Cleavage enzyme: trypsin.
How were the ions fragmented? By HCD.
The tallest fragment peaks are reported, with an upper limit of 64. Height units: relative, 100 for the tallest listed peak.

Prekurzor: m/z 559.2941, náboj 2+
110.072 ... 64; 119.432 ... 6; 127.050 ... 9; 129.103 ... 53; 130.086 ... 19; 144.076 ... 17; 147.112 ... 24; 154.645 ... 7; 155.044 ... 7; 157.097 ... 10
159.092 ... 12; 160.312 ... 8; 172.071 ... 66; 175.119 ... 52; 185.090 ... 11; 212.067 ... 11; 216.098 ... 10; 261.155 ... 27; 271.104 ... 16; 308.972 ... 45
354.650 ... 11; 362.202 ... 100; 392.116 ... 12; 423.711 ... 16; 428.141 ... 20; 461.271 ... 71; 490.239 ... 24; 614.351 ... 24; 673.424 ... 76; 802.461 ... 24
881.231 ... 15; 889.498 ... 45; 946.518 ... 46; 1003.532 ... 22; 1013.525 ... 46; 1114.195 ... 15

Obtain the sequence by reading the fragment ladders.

The 2+ precursor at m/z 559.2941 corresponds to a neutral mass of 1116.574 Da.

For the y series, read from the C-terminus and start from water plus a proton (19.018):
y1 147.112: +128.094 = K
y2 261.155: +114.043 = N
y3 362.202: +101.047 = T
y4 461.271: +99.069 = V
y6 673.424: +212.153 = a gap that could be L/I + V
y7 802.461: +129.037 = E
y8 889.498: +87.037 = S
y9 946.518: +57.020 = G
y10 1003.532: +57.014 = G
Going from the last y ion to the whole peptide (MH+): 114.05 = N

That gives NGGSE<212.153>VTNK; these steps do not settle the rest.

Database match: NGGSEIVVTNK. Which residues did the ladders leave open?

Gap 212.153 -> IV (212.152)
Its calculated mass is 1116.578 Da, and the precursor gives 1116.574.

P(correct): 99%
Peak identities:
147.112 → y1
261.155 → y2
362.202 → y3
461.271 → y4
673.424 → y6
802.461 → y7
889.498 → y8
946.518 → y9
1003.532 → y10
172.071 → b2
129.103 → y1-H2O
130.086 → y1-NH3
155.044 → b2-NH3
212.067 → b3-NH3
428.141 → b5-NH3
144.076 → a2
216.098 → internal TN